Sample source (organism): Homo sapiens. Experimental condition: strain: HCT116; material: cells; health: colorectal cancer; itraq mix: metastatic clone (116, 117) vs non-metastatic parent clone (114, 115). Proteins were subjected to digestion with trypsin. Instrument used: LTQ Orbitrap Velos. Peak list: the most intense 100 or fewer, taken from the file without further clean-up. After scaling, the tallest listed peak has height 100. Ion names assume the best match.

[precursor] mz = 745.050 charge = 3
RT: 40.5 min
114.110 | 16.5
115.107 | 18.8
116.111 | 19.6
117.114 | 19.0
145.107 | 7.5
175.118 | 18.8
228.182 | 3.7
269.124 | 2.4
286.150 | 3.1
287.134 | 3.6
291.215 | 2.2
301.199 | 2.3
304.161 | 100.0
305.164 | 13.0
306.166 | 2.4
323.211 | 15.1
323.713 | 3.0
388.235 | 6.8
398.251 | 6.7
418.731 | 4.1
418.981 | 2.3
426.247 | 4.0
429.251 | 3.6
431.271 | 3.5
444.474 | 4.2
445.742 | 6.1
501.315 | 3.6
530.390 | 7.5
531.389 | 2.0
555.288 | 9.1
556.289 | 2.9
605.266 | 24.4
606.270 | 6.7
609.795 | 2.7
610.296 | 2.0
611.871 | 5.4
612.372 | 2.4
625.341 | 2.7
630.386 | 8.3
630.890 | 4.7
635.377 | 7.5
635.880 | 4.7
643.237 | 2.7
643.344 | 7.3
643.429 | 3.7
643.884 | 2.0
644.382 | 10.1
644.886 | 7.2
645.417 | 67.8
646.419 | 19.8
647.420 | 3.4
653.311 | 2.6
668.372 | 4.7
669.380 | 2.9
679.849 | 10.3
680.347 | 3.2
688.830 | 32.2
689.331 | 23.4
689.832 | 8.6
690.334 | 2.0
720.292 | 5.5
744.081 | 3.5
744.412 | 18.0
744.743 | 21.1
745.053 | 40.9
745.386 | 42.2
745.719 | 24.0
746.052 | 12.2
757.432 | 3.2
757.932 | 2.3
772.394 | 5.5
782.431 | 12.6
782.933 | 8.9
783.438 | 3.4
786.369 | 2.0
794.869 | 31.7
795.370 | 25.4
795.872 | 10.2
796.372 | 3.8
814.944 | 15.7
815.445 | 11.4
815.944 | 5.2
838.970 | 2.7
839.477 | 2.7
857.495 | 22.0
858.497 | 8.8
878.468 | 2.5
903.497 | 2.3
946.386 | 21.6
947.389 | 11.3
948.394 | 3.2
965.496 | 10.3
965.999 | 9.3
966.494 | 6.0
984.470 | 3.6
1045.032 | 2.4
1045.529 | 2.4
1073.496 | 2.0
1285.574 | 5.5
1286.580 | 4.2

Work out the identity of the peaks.
175.118 = y1 | 304.161 = y2 | 605.266 = y4 | 720.292 = y5 | 946.386 = y7 | 609.795 = y8^2+ | 653.311 = y9^2+ | 688.830 = y10^2+ | 794.869 = y12^2+ | 530.390 = b2 | 645.417 = b3 | 323.211 = b3^2+ | 857.495 = b5 | 429.251 = b5^2+ | 644.382 = b8^2+ | 757.432 = b10^2+ | 814.944 = b11^2+ | 965.496 = b13^2+ | 286.150 = y2-H2O | 287.134 = y2-NH3 | 635.377 = b8-H2O^2+ | 745.053 = precursor^3+ | 388.235 = int(K[iTRAQ4plex]D) | 431.271 = int(ASK[iTRAQ4plex]) | 643.237 = int(PEDWD) | 643.344 = int(PDASK[iTRAQ4plex]) | 145.107 = whole tag | 114.110 = reporter | 115.107 = reporter | 116.111 = reporter | 117.114 = reporter | 305.164 = y2 isotope | 306.166 = y2 2nd isotope | 323.713 = b3^2+ isotope | 531.389 = b2 isotope | 606.270 = y4 isotope | 610.296 = y8^2+ isotope | 635.880 = b8-H2O^2+ isotope | 644.886 = b8^2+ isotope | 646.419 = b3 isotope | 647.420 = b3 2nd isotope | 689.331 = y10^2+ isotope | 689.832 = y10^2+ 2nd isotope | 690.334 = y10^2+ 3rd isotope | 745.386 = precursor^3+ isotope | 745.719 = precursor^3+ 2nd isotope | 746.052 = precursor^3+ 3rd isotope | 757.932 = b10^2+ isotope | 795.370 = y12^2+ isotope | 795.872 = y12^2+ 2nd isotope | 796.372 = y12^2+ 3rd isotope | 815.445 = b11^2+ isotope | 815.944 = b11^2+ 2nd isotope | 858.497 = b5 isotope | 947.389 = y7 isotope | 948.394 = y7 2nd isotope | 965.999 = b13^2+ isotope | 966.494 = b13^2+ 2nd isotope

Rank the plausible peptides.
{"[iTRAQ4plex]-IK[iTRAQ4plex]DPDASK[iTRAQ4plex]PEDWDER": 0.99}

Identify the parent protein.
Calreticulin (CALR, P27797), residues 208 to 222.

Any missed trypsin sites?
Yes, 1: after K2.